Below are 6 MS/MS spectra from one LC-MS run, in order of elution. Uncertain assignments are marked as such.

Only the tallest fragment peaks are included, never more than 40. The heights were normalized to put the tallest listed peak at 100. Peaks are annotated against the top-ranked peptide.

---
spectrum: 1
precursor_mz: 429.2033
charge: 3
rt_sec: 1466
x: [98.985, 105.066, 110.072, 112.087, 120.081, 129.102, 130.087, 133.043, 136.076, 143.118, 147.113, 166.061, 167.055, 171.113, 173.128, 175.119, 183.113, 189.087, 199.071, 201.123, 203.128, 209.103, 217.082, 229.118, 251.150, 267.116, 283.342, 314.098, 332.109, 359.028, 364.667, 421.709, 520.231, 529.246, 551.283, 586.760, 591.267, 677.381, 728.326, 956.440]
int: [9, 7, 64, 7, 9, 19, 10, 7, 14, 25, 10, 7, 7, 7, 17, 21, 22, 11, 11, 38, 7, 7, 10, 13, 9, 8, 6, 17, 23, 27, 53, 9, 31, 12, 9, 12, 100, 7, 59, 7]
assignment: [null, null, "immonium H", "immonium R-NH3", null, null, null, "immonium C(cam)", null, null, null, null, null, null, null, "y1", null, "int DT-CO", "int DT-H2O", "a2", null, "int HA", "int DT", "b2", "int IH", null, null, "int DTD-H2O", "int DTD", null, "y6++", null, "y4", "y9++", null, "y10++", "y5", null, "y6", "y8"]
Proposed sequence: LDTDIHANAC(+57.02)R
Probability: 99%
Mods: carbamidomethylation on C10
Molecular formula: C51H84N18O19S
Calculated mass: 1284.5881 Da
Explained intensity: 68%
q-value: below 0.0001

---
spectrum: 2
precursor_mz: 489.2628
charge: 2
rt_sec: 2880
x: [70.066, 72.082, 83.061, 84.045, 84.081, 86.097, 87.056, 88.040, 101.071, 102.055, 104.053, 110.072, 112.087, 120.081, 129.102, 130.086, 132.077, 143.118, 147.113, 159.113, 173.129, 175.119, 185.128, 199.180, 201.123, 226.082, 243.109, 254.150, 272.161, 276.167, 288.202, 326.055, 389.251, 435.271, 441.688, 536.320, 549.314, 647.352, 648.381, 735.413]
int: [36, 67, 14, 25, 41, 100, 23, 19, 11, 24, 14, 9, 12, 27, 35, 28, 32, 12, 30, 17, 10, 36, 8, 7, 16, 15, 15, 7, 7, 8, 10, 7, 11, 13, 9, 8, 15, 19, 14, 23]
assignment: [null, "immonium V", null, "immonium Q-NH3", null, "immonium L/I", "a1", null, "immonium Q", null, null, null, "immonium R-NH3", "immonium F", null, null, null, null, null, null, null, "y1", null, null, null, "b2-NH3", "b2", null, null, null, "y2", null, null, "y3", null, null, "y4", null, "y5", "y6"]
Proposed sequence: NQSVNFLR
Probability: 99%
Mods: none
Molecular formula: C42H68N14O13
Calculated mass: 976.5090 Da
Explained intensity: 49%
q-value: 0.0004

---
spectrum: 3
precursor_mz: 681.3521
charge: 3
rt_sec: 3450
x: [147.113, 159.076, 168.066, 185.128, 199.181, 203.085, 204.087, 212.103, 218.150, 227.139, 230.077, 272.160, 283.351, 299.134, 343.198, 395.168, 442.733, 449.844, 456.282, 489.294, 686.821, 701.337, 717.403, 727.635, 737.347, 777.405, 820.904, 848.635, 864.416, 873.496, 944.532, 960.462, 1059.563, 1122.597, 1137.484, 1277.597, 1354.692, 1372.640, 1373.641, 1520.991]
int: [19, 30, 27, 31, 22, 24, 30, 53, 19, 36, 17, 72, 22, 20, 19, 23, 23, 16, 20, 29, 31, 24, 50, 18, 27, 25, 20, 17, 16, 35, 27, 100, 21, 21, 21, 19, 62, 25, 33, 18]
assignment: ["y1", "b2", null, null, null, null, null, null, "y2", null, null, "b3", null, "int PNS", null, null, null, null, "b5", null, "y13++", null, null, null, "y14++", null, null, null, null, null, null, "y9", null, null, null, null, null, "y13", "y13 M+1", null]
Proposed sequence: SALLALTPNSNPSAEDDKAK
Probability: 90%
Mods: none
Molecular formula: C86H144N24O33
Calculated mass: 2041.0328 Da
Explained intensity: 34%
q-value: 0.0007

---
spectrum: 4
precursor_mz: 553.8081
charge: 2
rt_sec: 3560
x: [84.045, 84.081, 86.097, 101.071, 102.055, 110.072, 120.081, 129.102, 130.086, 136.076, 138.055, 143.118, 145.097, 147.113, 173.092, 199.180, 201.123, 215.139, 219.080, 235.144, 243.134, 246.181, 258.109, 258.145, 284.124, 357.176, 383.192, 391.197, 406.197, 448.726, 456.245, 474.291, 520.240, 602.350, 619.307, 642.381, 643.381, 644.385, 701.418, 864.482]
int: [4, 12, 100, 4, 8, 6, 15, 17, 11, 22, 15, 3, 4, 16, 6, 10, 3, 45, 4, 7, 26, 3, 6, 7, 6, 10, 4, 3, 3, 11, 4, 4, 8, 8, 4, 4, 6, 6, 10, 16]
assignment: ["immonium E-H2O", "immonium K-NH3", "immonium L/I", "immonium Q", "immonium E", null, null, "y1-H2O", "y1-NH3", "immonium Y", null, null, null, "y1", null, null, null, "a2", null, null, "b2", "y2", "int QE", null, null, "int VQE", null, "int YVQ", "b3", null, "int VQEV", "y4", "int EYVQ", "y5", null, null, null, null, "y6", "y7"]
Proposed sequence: LEYVQEVVK
Probability: 99%
Mods: none
Molecular formula: C51H83N11O16
Calculated mass: 1105.6019 Da
Explained intensity: 74%
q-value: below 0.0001

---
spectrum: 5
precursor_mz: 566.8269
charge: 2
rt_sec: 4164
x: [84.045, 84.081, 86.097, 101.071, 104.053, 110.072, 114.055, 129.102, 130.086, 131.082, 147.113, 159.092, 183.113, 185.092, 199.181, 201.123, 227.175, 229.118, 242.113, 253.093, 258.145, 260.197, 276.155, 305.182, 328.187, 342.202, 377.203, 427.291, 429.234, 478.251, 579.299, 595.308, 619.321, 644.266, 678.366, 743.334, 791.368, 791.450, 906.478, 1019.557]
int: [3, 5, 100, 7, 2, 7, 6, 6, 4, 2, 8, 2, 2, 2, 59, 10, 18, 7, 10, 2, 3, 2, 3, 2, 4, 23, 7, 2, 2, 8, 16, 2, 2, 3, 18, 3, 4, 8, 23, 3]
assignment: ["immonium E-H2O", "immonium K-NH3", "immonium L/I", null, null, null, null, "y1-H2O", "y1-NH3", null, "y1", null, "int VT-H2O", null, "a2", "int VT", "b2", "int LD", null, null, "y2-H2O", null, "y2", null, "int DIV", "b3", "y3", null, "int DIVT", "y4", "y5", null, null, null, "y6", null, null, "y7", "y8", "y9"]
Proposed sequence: LLDIVTTTEK
Probability: 99%
Mods: none
Molecular formula: C50H89N11O18
Calculated mass: 1131.6387 Da
Explained intensity: 85%
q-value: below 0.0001

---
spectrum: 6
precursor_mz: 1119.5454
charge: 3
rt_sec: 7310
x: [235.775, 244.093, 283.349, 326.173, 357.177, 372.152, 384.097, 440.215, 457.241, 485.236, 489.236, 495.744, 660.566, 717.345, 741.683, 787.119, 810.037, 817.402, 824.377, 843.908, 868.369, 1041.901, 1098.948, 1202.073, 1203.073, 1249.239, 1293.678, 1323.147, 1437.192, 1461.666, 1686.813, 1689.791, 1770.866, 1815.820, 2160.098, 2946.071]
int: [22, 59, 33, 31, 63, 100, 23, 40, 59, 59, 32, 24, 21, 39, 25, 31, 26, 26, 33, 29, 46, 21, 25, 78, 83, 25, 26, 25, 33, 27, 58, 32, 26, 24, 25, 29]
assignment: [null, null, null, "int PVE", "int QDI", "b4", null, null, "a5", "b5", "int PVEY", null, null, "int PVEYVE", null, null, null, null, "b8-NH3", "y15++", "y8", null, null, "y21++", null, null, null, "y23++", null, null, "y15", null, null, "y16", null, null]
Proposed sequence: GAQDILNELPVEYVEPHELKDVSETGDMTK
Probability: 60%
Alternative assignments: something unlisted [40%]

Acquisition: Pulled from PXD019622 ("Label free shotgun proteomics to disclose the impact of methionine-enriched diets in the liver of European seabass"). Sampled organism(s): Dicentrarchus labrax. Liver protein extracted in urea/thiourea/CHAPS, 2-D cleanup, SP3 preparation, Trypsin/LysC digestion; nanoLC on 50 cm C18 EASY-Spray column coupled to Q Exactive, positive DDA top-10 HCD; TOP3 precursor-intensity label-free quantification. Recorded for this sample: material: liver; time: 85 days of feeding. Digestion protease: trypsin. Tandem mass spectra were obtained on Q Exactive.